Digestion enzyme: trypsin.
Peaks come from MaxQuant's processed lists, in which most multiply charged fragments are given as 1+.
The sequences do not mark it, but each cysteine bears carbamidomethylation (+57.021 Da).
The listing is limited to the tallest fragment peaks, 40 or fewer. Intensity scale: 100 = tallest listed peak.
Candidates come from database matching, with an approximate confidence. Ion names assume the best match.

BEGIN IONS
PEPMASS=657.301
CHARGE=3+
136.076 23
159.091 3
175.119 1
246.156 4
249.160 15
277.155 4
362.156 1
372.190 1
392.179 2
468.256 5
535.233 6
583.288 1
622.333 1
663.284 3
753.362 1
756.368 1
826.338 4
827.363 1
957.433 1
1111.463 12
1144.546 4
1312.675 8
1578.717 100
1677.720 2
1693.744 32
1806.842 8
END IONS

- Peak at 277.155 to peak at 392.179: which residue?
  Taking the difference yields 115.024, in agreement with aspartate (D), residue mass 115.027.

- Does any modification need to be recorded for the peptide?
  No, none.

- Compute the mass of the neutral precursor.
  1968.881 Da, from (m/z − 1.00728) × 3.

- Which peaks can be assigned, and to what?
  - 136.076: imm. Y
- 175.119: y1
- 246.156: y2
- 249.160: a2
- 277.155: b2
- 392.179: b3
- 468.256: internal-DPVR
- 535.233: y4
- 622.333: internal-PVRDPG
- 663.284: y5
- 1111.463: y9
- 1144.546: b10
- 1578.717: y13
- 1693.744: y14
- 1806.842: y15

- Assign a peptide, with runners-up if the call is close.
  YLDPVRDPGMYQCEAR - 99%

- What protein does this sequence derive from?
  Contactin (LOC113500766, A0A7E5WB93, Trichoplusia ni), residues 636 to 651.

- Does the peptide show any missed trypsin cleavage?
  1, located after R6.

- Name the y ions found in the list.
  y1, y2, y4, y5, y9, y13, y14 and y15.

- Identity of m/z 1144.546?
  At m/z 1144.546 the ion is b10, which denotes the first 10 residues (YLDPVRDPGM), charge 1+.